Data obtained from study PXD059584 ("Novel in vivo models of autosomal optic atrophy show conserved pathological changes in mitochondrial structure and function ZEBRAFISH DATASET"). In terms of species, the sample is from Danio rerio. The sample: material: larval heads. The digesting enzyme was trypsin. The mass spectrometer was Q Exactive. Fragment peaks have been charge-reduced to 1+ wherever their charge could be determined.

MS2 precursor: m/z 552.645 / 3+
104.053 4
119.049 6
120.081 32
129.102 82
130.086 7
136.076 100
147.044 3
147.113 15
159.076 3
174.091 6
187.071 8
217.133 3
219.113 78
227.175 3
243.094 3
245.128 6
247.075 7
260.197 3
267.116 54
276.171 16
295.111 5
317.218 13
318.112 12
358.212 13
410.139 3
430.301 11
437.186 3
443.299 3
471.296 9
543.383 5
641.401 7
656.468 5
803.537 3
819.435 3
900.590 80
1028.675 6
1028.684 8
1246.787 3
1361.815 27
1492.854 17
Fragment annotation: 104.053 (imm M), 120.081 (imm F), 129.102 (y1-H2O), 130.086 (y1-NH3), 136.076 (imm Y), 147.113 (y1), 159.076 (int(DA-CO)), 187.071 (int(DA)), 217.133 (int(PF-CO)), 219.113 (int(AF)), 227.175 (int(LI)), 245.128 (int(PF)), 247.075 (int(MD)), 260.197 (y2), 267.116 (a2), 276.171 (int(FK)), 295.111 (b2), 317.218 (y3), 318.112 (int(MDA)), 358.212 (int(PFL)), 410.139 (b3), 430.301 (y4), 471.296 (int(PFLI)), 543.383 (y5), 641.401 (int(PFLIIG)), 656.468 (y6), 803.537 (y7), 900.590 (y8), 1028.684 (y9), 1246.787 (y11), 1361.815 (y12), 1492.854 (y13)
Shortlist:
- YMDAFKPFLIIGLK (confidence 99%)
Modifications: none
Elemental formula: C82H126N16O18S
Intensity explained: 95%
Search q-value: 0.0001
Organism: Danio rerio
Observed mass: 1654.913 Da